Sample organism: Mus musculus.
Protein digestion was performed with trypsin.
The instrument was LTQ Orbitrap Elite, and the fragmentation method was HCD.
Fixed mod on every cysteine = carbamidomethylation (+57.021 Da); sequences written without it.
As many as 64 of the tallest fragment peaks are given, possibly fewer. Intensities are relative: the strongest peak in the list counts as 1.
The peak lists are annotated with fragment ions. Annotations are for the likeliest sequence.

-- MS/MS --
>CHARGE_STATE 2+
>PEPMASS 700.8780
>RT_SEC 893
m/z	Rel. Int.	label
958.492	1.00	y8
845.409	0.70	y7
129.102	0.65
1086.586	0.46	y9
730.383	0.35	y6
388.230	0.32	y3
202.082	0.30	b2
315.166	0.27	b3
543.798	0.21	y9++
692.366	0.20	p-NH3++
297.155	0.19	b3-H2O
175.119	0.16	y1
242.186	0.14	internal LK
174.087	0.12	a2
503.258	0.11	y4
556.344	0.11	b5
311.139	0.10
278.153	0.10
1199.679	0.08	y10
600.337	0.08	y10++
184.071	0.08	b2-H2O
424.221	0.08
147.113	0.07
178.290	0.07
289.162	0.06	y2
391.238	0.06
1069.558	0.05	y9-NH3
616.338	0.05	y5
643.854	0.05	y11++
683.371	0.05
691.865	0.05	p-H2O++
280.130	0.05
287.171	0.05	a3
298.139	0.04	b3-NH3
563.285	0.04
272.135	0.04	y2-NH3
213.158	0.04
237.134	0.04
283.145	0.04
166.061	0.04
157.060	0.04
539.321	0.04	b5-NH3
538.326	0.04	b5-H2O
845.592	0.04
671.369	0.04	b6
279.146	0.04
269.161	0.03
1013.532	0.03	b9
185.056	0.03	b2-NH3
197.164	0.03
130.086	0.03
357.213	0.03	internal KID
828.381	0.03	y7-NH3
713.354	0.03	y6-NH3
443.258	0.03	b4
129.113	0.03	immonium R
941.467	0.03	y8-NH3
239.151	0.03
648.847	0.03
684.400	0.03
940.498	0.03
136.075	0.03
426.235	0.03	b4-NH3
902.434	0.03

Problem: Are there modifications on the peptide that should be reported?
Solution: No, none.

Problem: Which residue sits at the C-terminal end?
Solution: Arginine, symbol R.

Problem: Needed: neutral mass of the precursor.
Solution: Applying (m/z − 1.00728) × 2 yields 1399.741 Da.

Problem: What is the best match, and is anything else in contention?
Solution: NSLKIDNLDVNR
Probability correct: 99%

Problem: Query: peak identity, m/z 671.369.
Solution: m/z: 671.369 | Ion: b6 | Description: the first 6 residues (NSLKID), charge 1+

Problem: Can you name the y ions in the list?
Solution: y1, y2, y3, y4, y5, y6, y7, y8, y9, y10 and y11.

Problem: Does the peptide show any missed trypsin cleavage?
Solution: Yes: after K4 (1 in all).

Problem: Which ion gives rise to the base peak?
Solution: Identity of m/z 958.492: y8 - the last 8 residues (IDNLDVNR), charge 1+.